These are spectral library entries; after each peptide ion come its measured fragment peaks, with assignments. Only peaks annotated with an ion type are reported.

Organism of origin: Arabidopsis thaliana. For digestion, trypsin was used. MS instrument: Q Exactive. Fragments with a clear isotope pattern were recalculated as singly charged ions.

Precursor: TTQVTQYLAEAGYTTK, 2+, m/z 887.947
m/z:185.091, i:223, ion:b2-H2O+
m/z:201.122, i:78, ion:internal-VT
m/z:203.101, i:153, ion:b2+
m/z:228.133, i:75, ion:internal-QV
m/z:248.158, i:87, ion:y2+
m/z:313.148, i:284, ion:b3-H2O+
m/z:331.159, i:419, ion:b3+
m/z:349.205, i:119, ion:y3+
m/z:402.232, i:95, ion:a4+
m/z:412.217, i:133, ion:b4-H2O+
m/z:430.226, i:240, ion:b4+
m/z:512.269, i:187, ion:y4+
m/z:569.290, i:280, ion:y5+
m/z:640.325, i:264, ion:y6+
m/z:769.365, i:117, ion:y7+
m/z:822.392, i:119, ion:b7+
m/z:840.401, i:856, ion:y8+
m/z:953.490, i:494, ion:y9+
m/z:1116.552, i:748, ion:y10+
m/z:1227.584, i:135, ion:y11-NH3+
m/z:1244.601, i:142, ion:y11+
m/z:1345.651, i:1000, ion:y12+
m/z:1444.709, i:179, ion:y13+
Estimated probability: 99%

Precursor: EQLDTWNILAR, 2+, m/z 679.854
m/z:159.091, i:49, ion:immonium W
m/z:175.118, i:303, ion:y1+
m/z:240.097, i:497, ion:b2-H2O+
m/z:246.155, i:96, ion:y2+
m/z:258.107, i:223, ion:b2+
m/z:359.238, i:352, ion:y3+
m/z:472.322, i:177, ion:y4+
m/z:569.256, i:61, ion:b5-H2O+
m/z:586.364, i:630, ion:y5+
m/z:772.443, i:535, ion:y6+
m/z:873.489, i:608, ion:y7+
m/z:970.504, i:122, ion:y8-H2O+
m/z:988.516, i:1000, ion:y8+
m/z:1101.601, i:811, ion:y9+
m/z:1358.705, i:351, ion:prec+
Estimated probability: 99%

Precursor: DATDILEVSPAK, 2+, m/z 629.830
m/z:147.112, i:296, ion:y1+
m/z:187.070, i:462, ion:b2+
m/z:201.122, i:135, ion:y2-NH3+
m/z:315.200, i:490, ion:y3+
m/z:402.230, i:644, ion:y4+
m/z:403.142, i:481, ion:b4+
m/z:743.425, i:1000, ion:y7+
m/z:1072.585, i:305, ion:y10+
Estimated probability: 99%

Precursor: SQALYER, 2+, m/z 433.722
m/z:136.075, i:122, ion:immonium Y
m/z:158.091, i:17, ion:y1-NH3+
m/z:175.118, i:161, ion:y1+
m/z:216.097, i:280, ion:b2+
m/z:287.133, i:113, ion:b3+
m/z:304.160, i:28, ion:y2+
m/z:381.201, i:25, ion:y6-H2O++
m/z:450.196, i:41, ion:y3-NH3+
m/z:467.223, i:190, ion:y3+
m/z:580.306, i:253, ion:y4+
m/z:651.343, i:1000, ion:y5+
m/z:762.377, i:217, ion:y6-NH3+
Estimated probability: 99%